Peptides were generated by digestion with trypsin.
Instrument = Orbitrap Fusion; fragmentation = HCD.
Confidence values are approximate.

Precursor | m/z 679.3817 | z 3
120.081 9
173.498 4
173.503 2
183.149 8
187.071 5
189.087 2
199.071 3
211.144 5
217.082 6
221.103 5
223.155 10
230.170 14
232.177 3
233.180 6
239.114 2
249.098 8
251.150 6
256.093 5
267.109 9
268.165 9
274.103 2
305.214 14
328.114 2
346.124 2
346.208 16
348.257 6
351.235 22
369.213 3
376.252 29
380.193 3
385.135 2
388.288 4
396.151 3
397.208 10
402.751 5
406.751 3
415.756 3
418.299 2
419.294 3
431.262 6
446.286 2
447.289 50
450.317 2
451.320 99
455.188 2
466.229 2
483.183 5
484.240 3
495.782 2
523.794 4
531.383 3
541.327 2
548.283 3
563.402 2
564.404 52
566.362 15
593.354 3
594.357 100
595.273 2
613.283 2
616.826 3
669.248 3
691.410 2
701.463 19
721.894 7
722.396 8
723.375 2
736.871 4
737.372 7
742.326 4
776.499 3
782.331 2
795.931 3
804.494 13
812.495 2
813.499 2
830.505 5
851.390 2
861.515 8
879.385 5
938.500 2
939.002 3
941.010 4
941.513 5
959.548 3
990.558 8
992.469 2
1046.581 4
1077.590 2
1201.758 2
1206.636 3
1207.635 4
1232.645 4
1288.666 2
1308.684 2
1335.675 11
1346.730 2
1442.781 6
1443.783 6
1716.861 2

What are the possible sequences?
[+304.2071]-AAFPLGESEEHIK[+304.2071] - confident, 99%

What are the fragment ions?
mz,ion
120.08,F immonium
183.15,int PL-CO
187.07,int GE
189.09,int ES-CO
199.07,int ES-H2O
211.14,int PL
217.08,int ES
223.16,int HI-CO
239.11,int EH-CO
249.10,int EH-H2O
251.15,int HI
256.09,int GES-H2O
267.11,int EH
268.17,int PLG
274.10,int GES
305.21,tag ion
328.11,int ESE-H2O
346.12,int ESE
348.26,a1
351.24,y3²⁺
376.25,b1
380.19,int EHI
396.15,int EEH
397.21,int PLGE
406.75,y4-H2O²⁺
415.76,y4²⁺
419.29,a2
447.29,b2
451.32,y1
483.18,int SEEH
484.24,int PLGES
523.79,y6²⁺
564.40,y2
566.36,a3
594.36,b3
613.28,int PLGESE
616.83,y8²⁺
691.41,b4
701.46,y3
721.89,y10²⁺
722.40,y10²⁺ isotope
736.87,b11²⁺
737.37,b11²⁺ isotope
776.50,a5
804.49,b5
812.50,y4-H2O
813.50,y4-H2O isotope
830.51,y4
861.52,b6
959.55,y5
990.56,b7
1046.58,y6
1077.59,b8
1206.64,b9
1207.64,b9 isotope
1232.65,y8
1335.68,b10
1442.78,y10
1443.78,y10 isotope

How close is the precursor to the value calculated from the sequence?
Using the theoretical m/z of 679.3818, one obtains an error of -0.1 ppm.

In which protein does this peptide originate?
Embigin (Emb, O88775), residues 240 to 252.

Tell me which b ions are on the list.
b1, b2, b3, b4, b5, b6, b7, b8, b9, b10 and b11.